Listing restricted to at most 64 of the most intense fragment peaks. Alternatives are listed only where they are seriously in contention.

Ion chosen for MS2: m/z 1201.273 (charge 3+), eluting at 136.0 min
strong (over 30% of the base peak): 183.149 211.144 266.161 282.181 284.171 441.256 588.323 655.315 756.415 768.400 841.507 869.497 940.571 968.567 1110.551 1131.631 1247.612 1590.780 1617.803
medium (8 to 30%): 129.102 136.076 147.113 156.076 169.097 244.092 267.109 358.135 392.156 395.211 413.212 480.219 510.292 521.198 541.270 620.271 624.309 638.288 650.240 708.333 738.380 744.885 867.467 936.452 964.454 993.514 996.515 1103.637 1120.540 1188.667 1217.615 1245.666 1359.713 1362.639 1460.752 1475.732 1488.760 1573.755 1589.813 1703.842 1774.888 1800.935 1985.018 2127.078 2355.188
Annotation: [(147.113, "y1"), (284.171, "y2"), (413.212, "y3"), (541.270, "y4"), (655.315, "y5"), (768.400, "y6"), (867.467, "y7"), (996.515, "y8"), (1110.551, "y9"), (1247.612, "y10"), (624.309, "y10^2+"), (1362.639, "y11"), (1475.732, "y12"), (1703.842, "y14"), (1774.888, "y15"), (1985.018, "y17"), (441.256, "b4"), (588.323, "b5"), (756.415, "b7"), (869.497, "b8"), (968.567, "b9"), (1131.631, "b10"), (1245.666, "b12"), (1359.713, "b13"), (1488.760, "b14"), (744.885, "b14^2+"), (1617.803, "b15"), (2127.078, "b20"), (2355.188, "b22"), (129.102, "y1-H2O"), (266.161, "y2-H2O"), (638.288, "y5-NH3"), (841.507, "a8"), (940.571, "a9"), (1103.637, "a10"), (1589.813, "a15"), (169.097, "PA internal"), (183.149, "PI-CO internal"), (211.144, "PI internal"), (244.092, "NE internal"), (267.109, "EH internal"), (282.181, "PAI internal"), (358.135, "GGNE internal"), (392.156, "YGGN internal"), (480.219, "LDHN internal"), (510.292, "PIAID internal"), (136.076, "Y immonium")]
Putative IDs: {"VANRFPAIVYGGNEEPIAIDLDHNEVINQEHK": "secure"}
PTMs: none
Elemental formula: C159H245N45O51
Theoretical neutral mass: 3600.7961 Da
Explained intensity: 83%
Cleavages seen: 24 of 31
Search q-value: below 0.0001
Protein: Large ribosomal subunit protein bL25 (rplY, B4ET93)
Location: 22-53
Protein's organism: Proteus mirabilis

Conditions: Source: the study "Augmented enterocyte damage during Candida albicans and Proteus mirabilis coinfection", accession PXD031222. Species in the dataset: Candida albicans and Proteus mirabilis HI4320. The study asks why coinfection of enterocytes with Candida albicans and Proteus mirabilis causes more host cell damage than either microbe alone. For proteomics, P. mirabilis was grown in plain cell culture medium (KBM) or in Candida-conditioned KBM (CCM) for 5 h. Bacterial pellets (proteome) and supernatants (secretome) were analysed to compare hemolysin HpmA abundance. Pellets were bead-beaten in SDS lysis buffer; supernatants were concentrated on C4 SPE. Proteins were reduced, alkylated, acetone-precipitated and digested with trypsin/LysC. Nano-LC on a 50 cm C18 column, positive ESI, Q Exactive HF data-dependent Top15 HCD, label-free. Conditions of this sample: strain: HI4320; medium: KBM cell culture medium; treatment: none (unconditioned medium); time: 5 h. The proteins had been digested by trypsin. MS/MS acquired on Q Exactive HF.